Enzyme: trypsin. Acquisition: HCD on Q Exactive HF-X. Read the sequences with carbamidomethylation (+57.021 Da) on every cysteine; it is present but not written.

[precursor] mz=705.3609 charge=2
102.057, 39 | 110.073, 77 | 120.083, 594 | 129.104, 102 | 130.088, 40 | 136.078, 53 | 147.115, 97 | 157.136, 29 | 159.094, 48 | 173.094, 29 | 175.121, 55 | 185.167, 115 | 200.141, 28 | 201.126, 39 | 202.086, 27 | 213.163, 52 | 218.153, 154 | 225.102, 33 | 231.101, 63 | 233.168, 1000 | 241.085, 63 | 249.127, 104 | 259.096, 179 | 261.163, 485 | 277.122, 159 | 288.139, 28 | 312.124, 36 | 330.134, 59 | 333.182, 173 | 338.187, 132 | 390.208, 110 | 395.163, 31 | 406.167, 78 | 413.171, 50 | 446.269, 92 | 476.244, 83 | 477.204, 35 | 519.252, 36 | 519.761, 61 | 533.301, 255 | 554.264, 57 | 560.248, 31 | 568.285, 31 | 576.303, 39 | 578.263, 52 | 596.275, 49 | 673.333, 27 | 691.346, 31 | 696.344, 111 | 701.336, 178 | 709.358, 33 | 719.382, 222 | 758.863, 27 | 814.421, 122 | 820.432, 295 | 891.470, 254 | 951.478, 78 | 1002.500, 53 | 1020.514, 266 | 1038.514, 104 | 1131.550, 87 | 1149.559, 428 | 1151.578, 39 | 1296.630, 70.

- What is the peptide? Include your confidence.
  LFEEATWSIDAK - 0.99

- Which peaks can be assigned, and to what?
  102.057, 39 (imm E) | 110.073, 77 (?) | 120.083, 594 (imm F) | 129.104, 102 (y1-H2O) | 130.088, 40 (y1-NH3) | 136.078, 53 (?) | 147.115, 97 (y1) | 157.136, 29 (?) | 159.094, 48 (imm W) | 173.094, 29 (internal AT) | 175.121, 55 (?) | 185.167, 115 (?) | 200.141, 28 (y2-H2O) | 201.126, 39 (y2-NH3) | 202.086, 27 (?) | 213.163, 52 (?) | 218.153, 154 (y2) | 225.102, 33 (?) | 231.101, 63 (internal EE-CO) | 233.168, 1000 (a2) | 241.085, 63 (internal EE-H2O) | 249.127, 104 (internal FE-CO) | 259.096, 179 (internal EE) | 261.163, 485 (b2) | 277.122, 159 (internal FE) | 288.139, 28 (internal TW) | 312.124, 36 (internal EEA-H2O) | 330.134, 59 (internal EEA) | 333.182, 173 (y3) | 338.187, 132 (?) | 390.208, 110 (b3) | 395.163, 31 (?) | 406.167, 78 (internal FEE) | 413.171, 50 (?) | 446.269, 92 (y4) | 476.244, 83 (?) | 477.204, 35 (internal FEEA) | 519.252, 36 (b4) | 519.761, 61 (?) | 533.301, 255 (y5) | 554.264, 57 (?) | 560.248, 31 (?) | 568.285, 31 (?) | 576.303, 39 (?) | 578.263, 52 (?) | 596.275, 49 (?) | 673.333, 27 (b6-H2O) | 691.346, 31 (b6) | 696.344, 111 (?) | 701.336, 178 (?) | 709.358, 33 (?) | 719.382, 222 (y6) | 758.863, 27 (?) | 814.421, 122 (?) | 820.432, 295 (y7) | 891.470, 254 (y8) | 951.478, 78 (?) | 1002.500, 53 (y9-H2O) | 1020.514, 266 (y9) | 1038.514, 104 (?) | 1131.550, 87 (y10-H2O) | 1149.559, 428 (y10) | 1151.578, 39 (?) | 1296.630, 70 (y11).

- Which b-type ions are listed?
  b2, b3, b4 and b6.

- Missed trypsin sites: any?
  No, none.

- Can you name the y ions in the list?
  y1, y2, y3, y4, y5, y6, y7, y8, y9, y10 and y11.